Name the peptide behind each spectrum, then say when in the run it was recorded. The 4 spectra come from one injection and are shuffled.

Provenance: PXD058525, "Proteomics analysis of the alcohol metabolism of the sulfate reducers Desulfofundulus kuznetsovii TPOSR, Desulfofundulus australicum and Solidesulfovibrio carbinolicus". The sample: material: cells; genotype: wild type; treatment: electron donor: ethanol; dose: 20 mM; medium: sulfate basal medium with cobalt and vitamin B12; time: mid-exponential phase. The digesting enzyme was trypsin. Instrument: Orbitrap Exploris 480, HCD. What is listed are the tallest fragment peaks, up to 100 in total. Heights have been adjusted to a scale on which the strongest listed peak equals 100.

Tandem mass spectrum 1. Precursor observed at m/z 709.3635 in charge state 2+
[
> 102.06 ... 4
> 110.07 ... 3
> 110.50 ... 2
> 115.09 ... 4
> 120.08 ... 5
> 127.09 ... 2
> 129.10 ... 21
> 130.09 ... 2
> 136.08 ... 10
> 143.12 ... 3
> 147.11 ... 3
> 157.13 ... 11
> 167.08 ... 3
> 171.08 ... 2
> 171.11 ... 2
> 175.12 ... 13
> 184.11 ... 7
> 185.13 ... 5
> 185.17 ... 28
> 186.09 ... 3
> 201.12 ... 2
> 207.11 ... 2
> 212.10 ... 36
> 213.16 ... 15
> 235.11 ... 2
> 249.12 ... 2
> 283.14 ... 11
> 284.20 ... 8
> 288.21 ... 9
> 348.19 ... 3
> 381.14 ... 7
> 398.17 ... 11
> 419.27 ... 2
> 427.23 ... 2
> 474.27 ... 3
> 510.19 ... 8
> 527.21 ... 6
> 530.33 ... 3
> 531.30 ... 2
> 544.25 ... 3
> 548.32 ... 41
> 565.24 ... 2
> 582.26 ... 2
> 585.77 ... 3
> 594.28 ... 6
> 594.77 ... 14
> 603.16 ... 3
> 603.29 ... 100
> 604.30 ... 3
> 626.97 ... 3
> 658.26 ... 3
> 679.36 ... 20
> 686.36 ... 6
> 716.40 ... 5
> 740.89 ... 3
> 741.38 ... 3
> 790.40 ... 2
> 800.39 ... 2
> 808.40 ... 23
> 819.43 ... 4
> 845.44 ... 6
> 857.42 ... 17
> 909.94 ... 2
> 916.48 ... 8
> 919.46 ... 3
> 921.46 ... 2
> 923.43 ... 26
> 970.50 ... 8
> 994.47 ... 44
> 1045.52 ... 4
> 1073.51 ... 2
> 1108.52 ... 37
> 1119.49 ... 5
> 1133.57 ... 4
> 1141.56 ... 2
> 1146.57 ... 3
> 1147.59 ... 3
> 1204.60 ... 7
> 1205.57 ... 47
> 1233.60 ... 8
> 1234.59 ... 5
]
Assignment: LVPNADEMPLYR
P(correct): 0.98
Peak assignments: Imm-E 102.06; Imm-Y 136.08; y1 175.12; internal PN-CO 184.11; a2 185.17; internal NA 186.09; internal PN 212.10; b2 213.16; internal PNA 283.14; internal PNAD 398.17; internal PNADE 527.21; y4-NH3 531.30; y4 548.32; y10-H2O 2+ 594.28; y10-NH3 2+ 594.77; y10 2+ 603.29; internal PNADEM 658.26; y5 679.36; y6-H2O 790.40; y6 808.40; y7 923.43; y8 994.47; y9 1108.52; y10 1205.57
Eluted at 27.1 min

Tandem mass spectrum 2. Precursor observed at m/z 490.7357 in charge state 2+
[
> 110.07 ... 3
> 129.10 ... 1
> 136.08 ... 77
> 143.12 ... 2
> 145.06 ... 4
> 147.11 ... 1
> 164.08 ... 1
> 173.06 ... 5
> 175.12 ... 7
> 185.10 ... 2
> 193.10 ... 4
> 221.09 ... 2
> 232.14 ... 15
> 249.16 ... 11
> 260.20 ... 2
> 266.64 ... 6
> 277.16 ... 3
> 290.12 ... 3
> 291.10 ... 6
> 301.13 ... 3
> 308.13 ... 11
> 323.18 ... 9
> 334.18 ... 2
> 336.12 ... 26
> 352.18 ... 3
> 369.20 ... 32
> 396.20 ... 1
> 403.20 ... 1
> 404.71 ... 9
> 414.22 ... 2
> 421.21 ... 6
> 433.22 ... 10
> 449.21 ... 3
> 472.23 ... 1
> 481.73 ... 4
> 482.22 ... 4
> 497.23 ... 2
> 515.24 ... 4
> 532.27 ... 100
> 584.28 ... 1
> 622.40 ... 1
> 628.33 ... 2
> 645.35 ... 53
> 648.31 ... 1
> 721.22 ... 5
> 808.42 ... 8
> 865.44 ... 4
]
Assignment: N[Deamidated]GYIYHGR
P(correct): 0.99
Peak assignments: Imm-H 110.07; Imm-Y 136.08; a2 145.06; b2 173.06; y1 175.12; internal GY-CO 193.10; internal GY 221.09; y2 232.14; internal YI-CO 249.16; y4 2+ 266.64; internal YI 277.16; internal YH 301.13; a3 308.13; y5 2+ 323.18; internal GYI 334.18; b3 336.12; y3-NH3 352.18; y3 369.20; y6-NH3 2+ 396.20; y6 2+ 404.71; internal IYH 414.22; a4 421.21; y7 2+ 433.22; b4 449.21; p-H2O 2+ 481.73; p-NH3 2+ 482.22; y4-NH3 515.24; y4 532.27; y5-NH3 628.33; y5 645.35; y6 808.42; y7 865.44
Eluted at 12.0 min

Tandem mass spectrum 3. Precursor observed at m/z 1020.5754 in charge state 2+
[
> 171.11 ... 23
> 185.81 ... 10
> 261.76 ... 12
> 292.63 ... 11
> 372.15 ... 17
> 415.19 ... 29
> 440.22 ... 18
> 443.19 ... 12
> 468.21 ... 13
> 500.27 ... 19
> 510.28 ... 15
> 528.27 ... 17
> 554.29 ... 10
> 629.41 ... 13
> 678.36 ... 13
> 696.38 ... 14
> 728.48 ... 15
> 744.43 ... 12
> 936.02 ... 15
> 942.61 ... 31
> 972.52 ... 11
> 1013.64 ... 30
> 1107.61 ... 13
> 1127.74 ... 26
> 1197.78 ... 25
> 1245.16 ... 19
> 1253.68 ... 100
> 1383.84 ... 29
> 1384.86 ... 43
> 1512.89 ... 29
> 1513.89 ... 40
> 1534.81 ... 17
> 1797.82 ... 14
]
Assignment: VAEDIEGEALATLVVNKLR
P(correct): 0.99
Peak assignments: b2 171.11; b4 415.19; b5 528.27; y5 629.41; y6 728.48; y8 942.61; y9 1013.64; y11 1197.78; y13 1383.84; y14 1512.89; y14 M+1 1513.89
Eluted at 52.8 min

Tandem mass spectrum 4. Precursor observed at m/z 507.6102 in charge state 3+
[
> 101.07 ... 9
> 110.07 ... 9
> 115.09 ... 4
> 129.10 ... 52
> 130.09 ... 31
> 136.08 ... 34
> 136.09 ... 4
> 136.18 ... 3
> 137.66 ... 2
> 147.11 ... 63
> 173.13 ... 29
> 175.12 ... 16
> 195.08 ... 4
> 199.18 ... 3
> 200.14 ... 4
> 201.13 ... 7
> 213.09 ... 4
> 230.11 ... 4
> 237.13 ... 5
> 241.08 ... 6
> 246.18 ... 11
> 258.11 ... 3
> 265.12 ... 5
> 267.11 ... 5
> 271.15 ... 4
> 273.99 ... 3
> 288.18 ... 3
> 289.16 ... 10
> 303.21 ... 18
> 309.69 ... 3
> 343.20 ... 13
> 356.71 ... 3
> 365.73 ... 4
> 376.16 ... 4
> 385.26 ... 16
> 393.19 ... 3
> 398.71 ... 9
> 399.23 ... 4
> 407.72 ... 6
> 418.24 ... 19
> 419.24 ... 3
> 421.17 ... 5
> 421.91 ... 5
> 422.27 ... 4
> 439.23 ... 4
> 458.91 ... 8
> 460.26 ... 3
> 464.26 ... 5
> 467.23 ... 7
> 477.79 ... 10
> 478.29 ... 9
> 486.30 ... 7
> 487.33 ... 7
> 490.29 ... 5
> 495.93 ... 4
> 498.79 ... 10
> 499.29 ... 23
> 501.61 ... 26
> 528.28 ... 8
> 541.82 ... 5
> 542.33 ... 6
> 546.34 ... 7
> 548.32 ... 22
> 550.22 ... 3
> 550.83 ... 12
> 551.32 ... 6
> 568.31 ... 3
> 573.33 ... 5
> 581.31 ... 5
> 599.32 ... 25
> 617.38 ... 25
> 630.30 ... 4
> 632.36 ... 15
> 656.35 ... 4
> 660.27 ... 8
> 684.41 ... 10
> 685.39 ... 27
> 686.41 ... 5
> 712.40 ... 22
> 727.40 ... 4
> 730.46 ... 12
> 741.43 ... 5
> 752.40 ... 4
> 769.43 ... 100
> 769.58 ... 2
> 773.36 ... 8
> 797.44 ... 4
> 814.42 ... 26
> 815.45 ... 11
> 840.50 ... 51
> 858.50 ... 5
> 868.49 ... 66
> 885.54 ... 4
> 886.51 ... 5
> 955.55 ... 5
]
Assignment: QEYEQLIAKN[Deamidated]RK
P(correct): 0.99
Peak assignments: a1 101.07; y1-H2O 129.10; y1-NH3 130.09; Imm-Y 136.08; y1 147.11; a2 230.11; b2-NH3 241.08; b2 258.11; y6 2+ 365.73; a3 393.19; y3 418.24; b3 421.17; y10 3+ 421.91; y7 2+ 422.27; y8-NH3 2+ 477.79; y8 2+ 486.30; p-H2O 3+ 501.61; y9-H2O 2+ 541.82; y9-H2O 2+ M+1 542.33; y4 546.34; b4 550.22; y9 2+ 550.83; y5 617.38; y10 2+ 632.36; b5-H2O 660.27; y6 730.46; b6-H2O 773.36
Eluted at 13.0 min